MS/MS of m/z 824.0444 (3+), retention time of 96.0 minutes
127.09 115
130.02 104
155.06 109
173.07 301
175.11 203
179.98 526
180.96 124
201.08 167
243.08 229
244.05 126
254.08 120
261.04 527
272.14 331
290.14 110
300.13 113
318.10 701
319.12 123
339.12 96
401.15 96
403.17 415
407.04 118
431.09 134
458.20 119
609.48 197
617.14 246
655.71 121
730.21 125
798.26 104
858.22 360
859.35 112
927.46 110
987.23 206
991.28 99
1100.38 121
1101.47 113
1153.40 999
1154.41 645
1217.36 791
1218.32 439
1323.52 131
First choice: (+43.01)-AEDSDATGHEWKLEGALSEEPR (prob. 0.25); AEDSDATGHEWK(+43.01)LEGALSEEPR (prob. 0.05)
The peaks do not settle the modification site.
Measured neutral mass: 2469.111 Da
Explained peaks for the leading candidate: 179.98 is b3++; 858.22 is y8; 272.14 is y2; 617.14 is y5; 987.23 is y9; 175.11 is y1; 201.08 is y3++; 730.21 is y6; 1100.38 is y10; 254.08 is y2-H2O; 859.35 is y8 13C; 927.46 is b17++; 798.26 is b14-NH3++ or b14-H2O++; 401.15 is y3

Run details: organism=Homo sapiens. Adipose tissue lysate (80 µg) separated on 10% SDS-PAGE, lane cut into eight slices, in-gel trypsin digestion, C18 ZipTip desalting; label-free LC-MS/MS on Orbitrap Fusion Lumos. Digestion: trypsin. For these measurements the instrument was Orbitrap Fusion Lumos. The fragment scans are low resolution (about ±0.5 m/z).